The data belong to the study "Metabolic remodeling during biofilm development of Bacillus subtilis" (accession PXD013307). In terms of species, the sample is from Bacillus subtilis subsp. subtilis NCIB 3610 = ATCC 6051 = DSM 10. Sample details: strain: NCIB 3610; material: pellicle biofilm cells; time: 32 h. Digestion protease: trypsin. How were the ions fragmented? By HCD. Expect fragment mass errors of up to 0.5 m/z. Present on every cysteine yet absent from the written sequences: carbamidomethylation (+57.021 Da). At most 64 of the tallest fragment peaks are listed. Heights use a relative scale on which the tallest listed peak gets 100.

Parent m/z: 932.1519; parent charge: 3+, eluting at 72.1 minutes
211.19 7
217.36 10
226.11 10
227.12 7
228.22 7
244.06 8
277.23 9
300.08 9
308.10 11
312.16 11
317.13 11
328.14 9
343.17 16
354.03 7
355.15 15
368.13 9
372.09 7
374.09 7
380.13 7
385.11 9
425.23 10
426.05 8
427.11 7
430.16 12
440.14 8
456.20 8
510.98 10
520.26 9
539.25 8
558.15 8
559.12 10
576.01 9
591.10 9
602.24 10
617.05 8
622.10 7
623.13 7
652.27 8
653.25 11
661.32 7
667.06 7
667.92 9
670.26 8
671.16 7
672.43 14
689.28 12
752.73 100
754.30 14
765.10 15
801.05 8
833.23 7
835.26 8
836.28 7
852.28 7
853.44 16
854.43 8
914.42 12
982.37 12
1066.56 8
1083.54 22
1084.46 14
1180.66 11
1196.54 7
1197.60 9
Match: VQDLTISYENQPPLLTEVSFMLTR
Reliability: very strong, 99%
Mods: none
Monoisotopic mass: 2793.4259 Da
Explained intensity: 38%
Backbone bonds with an ion: 10 of 23
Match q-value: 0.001
Organism: Bacillus subtilis
Peak labels: 520.26 = y_4; 754.30 = y_6; 853.44 = y_7; 982.37 = y_8; 1083.54 = y_9; 1196.54 = y_10; 752.73 = y_13++; 343.17 = b_3; 456.20 = b_4; 670.26 = b_6; 1066.56 = y_9-NH3; 539.25 = b_5-H2O; 652.27 = b_6-H2O; 653.25 = b_6-NH3; 854.43 = y_7 isotope; 1084.46 = y_9 isotope